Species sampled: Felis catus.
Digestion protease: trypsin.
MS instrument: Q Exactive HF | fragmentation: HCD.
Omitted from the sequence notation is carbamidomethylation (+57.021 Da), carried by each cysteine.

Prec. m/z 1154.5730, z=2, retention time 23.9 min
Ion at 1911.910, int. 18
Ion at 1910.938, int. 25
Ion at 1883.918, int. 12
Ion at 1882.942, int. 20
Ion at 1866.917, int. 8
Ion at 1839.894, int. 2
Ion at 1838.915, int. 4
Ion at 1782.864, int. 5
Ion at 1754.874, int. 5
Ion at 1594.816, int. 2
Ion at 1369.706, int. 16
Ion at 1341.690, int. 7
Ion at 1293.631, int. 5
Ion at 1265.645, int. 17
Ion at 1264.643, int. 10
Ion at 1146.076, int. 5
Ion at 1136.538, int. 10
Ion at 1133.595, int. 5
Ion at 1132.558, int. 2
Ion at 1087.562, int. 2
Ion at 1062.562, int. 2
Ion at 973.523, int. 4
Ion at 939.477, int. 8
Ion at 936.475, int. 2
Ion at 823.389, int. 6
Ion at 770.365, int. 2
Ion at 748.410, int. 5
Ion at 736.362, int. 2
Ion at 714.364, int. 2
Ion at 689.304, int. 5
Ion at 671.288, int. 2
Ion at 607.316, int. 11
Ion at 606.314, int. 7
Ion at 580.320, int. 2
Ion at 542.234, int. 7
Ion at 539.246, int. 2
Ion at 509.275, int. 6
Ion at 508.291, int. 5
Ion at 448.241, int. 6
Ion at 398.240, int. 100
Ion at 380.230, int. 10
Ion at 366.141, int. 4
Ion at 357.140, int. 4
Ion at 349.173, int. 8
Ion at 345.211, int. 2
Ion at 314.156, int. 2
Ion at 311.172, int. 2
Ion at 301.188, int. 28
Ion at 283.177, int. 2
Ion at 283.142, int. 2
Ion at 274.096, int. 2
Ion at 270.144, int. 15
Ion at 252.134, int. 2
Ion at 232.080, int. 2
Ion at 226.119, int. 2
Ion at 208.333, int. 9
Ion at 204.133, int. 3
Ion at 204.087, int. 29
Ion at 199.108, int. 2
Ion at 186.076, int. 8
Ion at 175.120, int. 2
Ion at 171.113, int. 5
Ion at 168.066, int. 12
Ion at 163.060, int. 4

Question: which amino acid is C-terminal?
The residue is lysine (K).

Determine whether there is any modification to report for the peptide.
Modifications to report: none.

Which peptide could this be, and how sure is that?
TPPQRPAPQGGPGQPQGMQPPGK (high)

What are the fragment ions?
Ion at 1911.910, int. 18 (none)
Ion at 1910.938, int. 25 (b19)
Ion at 1883.918, int. 12 (none)
Ion at 1882.942, int. 20 (a19)
Ion at 1866.917, int. 8 (none)
Ion at 1839.894, int. 2 (none)
Ion at 1838.915, int. 4 (none)
Ion at 1782.864, int. 5 (b18)
Ion at 1754.874, int. 5 (a18)
Ion at 1594.816, int. 2 (b16)
Ion at 1369.706, int. 16 (b14)
Ion at 1341.690, int. 7 (none)
Ion at 1293.631, int. 5 (none)
Ion at 1265.645, int. 17 (none)
Ion at 1264.643, int. 10 (none)
Ion at 1146.076, int. 5 (precursor-NH3++)
Ion at 1136.538, int. 10 (none)
Ion at 1133.595, int. 5 (none)
Ion at 1132.558, int. 2 (none)
Ion at 1087.562, int. 2 (b11)
Ion at 1062.562, int. 2 (none)
Ion at 973.523, int. 4 (b9)
Ion at 939.477, int. 8 (y9)
Ion at 936.475, int. 2 (none)
Ion at 823.389, int. 6 (none)
Ion at 770.365, int. 2 (none)
Ion at 748.410, int. 5 (b7)
Ion at 736.362, int. 2 (none)
Ion at 714.364, int. 2 (y7)
Ion at 689.304, int. 5 (none)
Ion at 671.288, int. 2 (none)
Ion at 607.316, int. 11 (none)
Ion at 606.314, int. 7 (none)
Ion at 580.320, int. 2 (b5)
Ion at 542.234, int. 7 (none)
Ion at 539.246, int. 2 (none)
Ion at 509.275, int. 6 (y5-NH3)
Ion at 508.291, int. 5 (none)
Ion at 448.241, int. 6 (none)
Ion at 398.240, int. 100 (y4)
Ion at 380.230, int. 10 (y4-H2O)
Ion at 366.141, int. 4 (none)
Ion at 357.140, int. 4 (none)
Ion at 349.173, int. 8 (none)
Ion at 345.211, int. 2 (none)
Ion at 314.156, int. 2 (none)
Ion at 311.172, int. 2 (none)
Ion at 301.188, int. 28 (y3)
Ion at 283.177, int. 2 (y3-H2O)
Ion at 283.142, int. 2 (PQG internal)
Ion at 274.096, int. 2 (none)
Ion at 270.144, int. 15 (none)
Ion at 252.134, int. 2 (PPG internal)
Ion at 232.080, int. 2 (none)
Ion at 226.119, int. 2 (PQ internal)
Ion at 208.333, int. 9 (none)
Ion at 204.133, int. 3 (y2)
Ion at 204.087, int. 29 (none)
Ion at 199.108, int. 2 (b2)
Ion at 186.076, int. 8 (none)
Ion at 175.120, int. 2 (none)
Ion at 171.113, int. 5 (a2)
Ion at 168.066, int. 12 (none)
Ion at 163.060, int. 4 (none)

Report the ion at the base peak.
Peak at m/z 398.240, assigned y4: the last 4 residues (PPGK), charge 1+.

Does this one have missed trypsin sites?
No missed cleavages.

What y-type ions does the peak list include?
y2, y3, y4, y7 and y9.